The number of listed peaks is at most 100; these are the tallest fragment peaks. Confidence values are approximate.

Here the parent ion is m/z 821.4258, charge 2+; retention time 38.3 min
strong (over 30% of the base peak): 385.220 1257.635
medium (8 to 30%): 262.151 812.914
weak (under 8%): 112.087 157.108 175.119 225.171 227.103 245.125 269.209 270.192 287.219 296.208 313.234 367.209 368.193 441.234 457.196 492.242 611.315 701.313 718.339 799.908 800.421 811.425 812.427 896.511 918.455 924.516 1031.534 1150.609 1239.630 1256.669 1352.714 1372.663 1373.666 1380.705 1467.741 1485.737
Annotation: {"175.119": "y1", "262.151": "y2", "492.242": "y4", "718.339": "y6", "918.455": "y8", "1031.534": "y9", "1257.635": "y11", "1372.663": "y12", "1485.737": "y13", "270.192": "b2", "385.220": "b3", "611.315": "b5", "811.425": "b7", "924.516": "b8", "1150.609": "b10", "1380.705": "b12", "1467.741": "b13", "157.108": "y1-H2O", "245.125": "y2-NH3", "701.313": "y6-NH3", "1239.630": "y11-H2O", "367.209": "b3-H2O", "368.193": "b3-NH3", "1352.714": "a12", "812.427": "precursor-H2O++", "812.914": "precursor-NH3++", "227.103": "internal-PE", "441.234": "internal-LPET", "457.196": "internal-PETQ(deam)", "112.087": "immonium R-NH3", "1373.666": "y12 M+1"}
First choice: RLDPELSLPETQ(deam)SR (0.99)
Formula: C69H116N20O26
Calculated monoisotopic mass: 1640.8370 Da
Precursor error: +0.1 ppm
Species: Homo sapiens
Neutral mass: 1640.837 Da

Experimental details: Organism: Homo sapiens. The sample was digested using trypsin. The data were collected using HCD fragmentation.